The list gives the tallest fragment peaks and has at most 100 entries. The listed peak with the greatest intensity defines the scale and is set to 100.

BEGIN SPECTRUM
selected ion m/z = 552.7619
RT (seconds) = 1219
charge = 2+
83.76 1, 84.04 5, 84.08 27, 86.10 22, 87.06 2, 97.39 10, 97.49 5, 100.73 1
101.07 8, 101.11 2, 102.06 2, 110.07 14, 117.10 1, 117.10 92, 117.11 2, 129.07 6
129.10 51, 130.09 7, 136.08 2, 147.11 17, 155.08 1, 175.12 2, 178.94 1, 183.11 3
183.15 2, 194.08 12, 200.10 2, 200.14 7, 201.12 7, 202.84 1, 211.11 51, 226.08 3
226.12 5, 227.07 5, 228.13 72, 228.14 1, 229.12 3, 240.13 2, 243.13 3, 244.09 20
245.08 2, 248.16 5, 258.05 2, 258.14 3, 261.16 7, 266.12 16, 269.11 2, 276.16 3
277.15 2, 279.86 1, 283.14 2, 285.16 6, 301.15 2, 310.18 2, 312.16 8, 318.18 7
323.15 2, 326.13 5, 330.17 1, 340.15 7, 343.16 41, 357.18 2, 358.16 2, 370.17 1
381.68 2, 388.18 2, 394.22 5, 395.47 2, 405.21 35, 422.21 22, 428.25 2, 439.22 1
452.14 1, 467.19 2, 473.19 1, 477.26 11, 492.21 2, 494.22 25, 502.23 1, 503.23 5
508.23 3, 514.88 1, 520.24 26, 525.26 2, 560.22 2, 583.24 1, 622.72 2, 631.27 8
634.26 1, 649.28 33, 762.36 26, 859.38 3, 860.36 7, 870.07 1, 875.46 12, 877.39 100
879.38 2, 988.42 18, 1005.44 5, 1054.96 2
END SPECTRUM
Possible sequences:
1. VQDIEDSGNK (prob. 0.99)
Monoisotopic mass: 1103.5095 Da; Precursor error: -0.2 ppm; Matched intensity: 69%; Backbone bonds with an ion: 9 of 9; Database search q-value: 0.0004; Protein match: Spectrin alpha chain (PLOB_00023024, A0ABN8NM60); Protein positions: 1873-1882; Order taken from the database: none
Assigned peaks: 84.04: imm(E-H2O) | 84.08: imm(K-NH3) | 86.10: imm(L/I) | 87.06: imm(N) | 101.07: imm(Q) | 101.11: imm(K) | 102.06: imm(E) | 129.10: y1-H2O | 130.09: y1-NH3 | 147.11: y1 | 200.14: a2 | 201.12: int DI-CO | 211.11: b2-NH3 | 227.07: int ED-H2O | 228.13: b2 | 229.12: int DI | 243.13: int IE | 244.09: int QD | 245.08: int ED | 261.16: y2 | 301.15: y3-NH3 | 318.18: y3 | 326.13: b3-NH3 | 340.15: int DIE-H2O | 343.16: b3 | 357.18: int QDI | 358.16: int DIE | 381.68: y7(2+) | 388.18: y4-NH3 | 405.21: y4 | 439.22: b4-NH3 | 473.19: int DIED | 494.22: y9-H2O(2+) | 502.23: y5-H2O | 503.23: y9(2+) | 520.24: y5 | 631.27: y6-H2O | 649.28: y6 | 762.36: y7 | 859.38: y8-H2O | 860.36: y8-NH3 | 877.39: y8 | 988.42: y9-NH3 | 1005.44: y9

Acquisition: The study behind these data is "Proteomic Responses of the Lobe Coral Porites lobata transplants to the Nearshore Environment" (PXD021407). The biological material was derived from Porites lobata. Sample conditions: material: coral fragment; extract: host S9 post-mitochondrial protein fraction, tryptic digest. The proteins underwent trypsin digestion. Mass spectrometer: Q Exactive. Fragmentation method: HCD.